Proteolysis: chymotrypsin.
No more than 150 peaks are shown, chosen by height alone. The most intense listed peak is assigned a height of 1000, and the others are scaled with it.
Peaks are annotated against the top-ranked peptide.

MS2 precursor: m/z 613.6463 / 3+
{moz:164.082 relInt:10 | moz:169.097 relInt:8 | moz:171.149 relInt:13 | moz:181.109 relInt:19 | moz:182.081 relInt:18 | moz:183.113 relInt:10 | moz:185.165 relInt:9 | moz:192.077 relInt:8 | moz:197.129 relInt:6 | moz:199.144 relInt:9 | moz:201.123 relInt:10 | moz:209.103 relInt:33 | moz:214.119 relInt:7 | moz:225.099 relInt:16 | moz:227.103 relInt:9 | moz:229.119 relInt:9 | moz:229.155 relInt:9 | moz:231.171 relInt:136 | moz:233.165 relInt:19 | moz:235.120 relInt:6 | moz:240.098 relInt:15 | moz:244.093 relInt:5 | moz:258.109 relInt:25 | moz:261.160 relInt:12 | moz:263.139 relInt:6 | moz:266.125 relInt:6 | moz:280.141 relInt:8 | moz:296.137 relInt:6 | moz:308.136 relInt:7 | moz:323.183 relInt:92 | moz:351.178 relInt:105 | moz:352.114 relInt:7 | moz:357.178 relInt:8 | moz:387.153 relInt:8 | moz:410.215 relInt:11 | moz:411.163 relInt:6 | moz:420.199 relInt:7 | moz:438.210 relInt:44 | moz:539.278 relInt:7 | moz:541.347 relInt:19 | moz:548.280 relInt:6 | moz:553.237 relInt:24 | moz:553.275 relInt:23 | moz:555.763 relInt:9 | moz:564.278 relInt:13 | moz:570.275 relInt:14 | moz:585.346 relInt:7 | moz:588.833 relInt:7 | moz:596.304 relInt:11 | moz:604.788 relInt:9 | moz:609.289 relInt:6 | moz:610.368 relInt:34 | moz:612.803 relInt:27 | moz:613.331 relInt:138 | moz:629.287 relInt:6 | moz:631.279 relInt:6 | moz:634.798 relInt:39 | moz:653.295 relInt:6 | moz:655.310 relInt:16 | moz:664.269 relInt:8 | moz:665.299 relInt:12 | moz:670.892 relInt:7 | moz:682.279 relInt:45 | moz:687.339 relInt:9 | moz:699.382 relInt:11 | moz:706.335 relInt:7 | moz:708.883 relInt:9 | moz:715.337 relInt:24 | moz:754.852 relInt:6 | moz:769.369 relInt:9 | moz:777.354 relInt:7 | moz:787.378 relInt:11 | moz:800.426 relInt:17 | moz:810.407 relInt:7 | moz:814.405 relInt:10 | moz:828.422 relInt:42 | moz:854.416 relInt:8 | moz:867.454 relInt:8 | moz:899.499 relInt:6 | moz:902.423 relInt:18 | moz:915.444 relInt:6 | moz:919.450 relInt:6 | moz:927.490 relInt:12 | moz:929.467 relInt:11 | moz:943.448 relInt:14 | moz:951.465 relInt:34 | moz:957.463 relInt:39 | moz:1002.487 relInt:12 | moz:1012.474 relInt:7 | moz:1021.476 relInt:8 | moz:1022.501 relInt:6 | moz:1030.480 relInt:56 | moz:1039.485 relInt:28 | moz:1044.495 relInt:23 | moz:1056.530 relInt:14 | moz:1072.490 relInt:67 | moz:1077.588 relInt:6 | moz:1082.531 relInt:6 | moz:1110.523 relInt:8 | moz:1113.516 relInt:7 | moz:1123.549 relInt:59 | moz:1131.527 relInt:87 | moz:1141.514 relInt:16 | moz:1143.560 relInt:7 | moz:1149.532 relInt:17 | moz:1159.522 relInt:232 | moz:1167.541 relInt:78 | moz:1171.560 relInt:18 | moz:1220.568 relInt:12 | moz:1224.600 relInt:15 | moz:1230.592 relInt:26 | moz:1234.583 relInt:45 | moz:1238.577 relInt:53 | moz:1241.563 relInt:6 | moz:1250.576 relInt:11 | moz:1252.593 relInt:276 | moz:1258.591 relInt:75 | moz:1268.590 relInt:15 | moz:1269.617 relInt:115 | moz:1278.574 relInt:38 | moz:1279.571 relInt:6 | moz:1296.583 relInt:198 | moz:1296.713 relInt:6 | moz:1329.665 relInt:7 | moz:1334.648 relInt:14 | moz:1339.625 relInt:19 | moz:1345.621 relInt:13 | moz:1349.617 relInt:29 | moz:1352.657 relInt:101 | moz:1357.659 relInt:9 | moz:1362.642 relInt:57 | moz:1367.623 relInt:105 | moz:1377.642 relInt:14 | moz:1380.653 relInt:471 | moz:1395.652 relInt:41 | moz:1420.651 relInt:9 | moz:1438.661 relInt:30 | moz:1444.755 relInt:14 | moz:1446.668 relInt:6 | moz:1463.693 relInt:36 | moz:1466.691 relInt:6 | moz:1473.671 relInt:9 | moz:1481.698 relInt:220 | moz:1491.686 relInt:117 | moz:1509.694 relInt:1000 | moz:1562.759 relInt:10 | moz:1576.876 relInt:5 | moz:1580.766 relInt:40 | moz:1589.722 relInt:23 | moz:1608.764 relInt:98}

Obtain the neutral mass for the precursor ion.
1837.917 Da, found by subtracting 1.00728 from the m/z and multiplying the difference by 3.

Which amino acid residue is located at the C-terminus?
Leucine or isoleucine, symbol L/I.

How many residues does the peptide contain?
Peptide length = 17 residues.

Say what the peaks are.
231.17 (y2), 214.12 (b3), 351.18 (b4), 438.21 (b5), 553.24 (b6), 682.28 (b7), 951.47 (b9), 1022.50 (b10), 1123.55 (b11), 1252.59 (b12), 1380.65 (b13), 1509.69 (b14), 1608.76 (b15), 854.42 (b16^2+), 420.20 (b5-H2O), 664.27 (b7-H2O), 777.35 (b8-H2O), 553.28 (b11-H2O^2+), 1234.58 (b12-H2O), 1362.64 (b13-H2O), 1491.69 (b14-H2O), 323.18 (a4), 410.22 (a5), 1224.60 (a12), 1352.66 (a13), 1481.70 (a14), 1580.77 (a15), 171.15 (internal-VV-CO), 181.11 (internal-AH-CO), 199.14 (internal-VV), 201.12 (internal-EV-CO), 209.10 (internal-AH), 225.10 (internal-HS), 229.12 (internal-EV), 240.10 (internal-EQ-H2O), 258.11 (internal-EQ), 280.14 (internal-AAH), 296.14 (internal-AHS), 357.18 (internal-QEV), 387.15 (internal-EQE), 411.16 (internal-AHSD)

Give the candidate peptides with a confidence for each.
AAAHSDEIRATEQEVVL (0.99)

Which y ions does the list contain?
y2.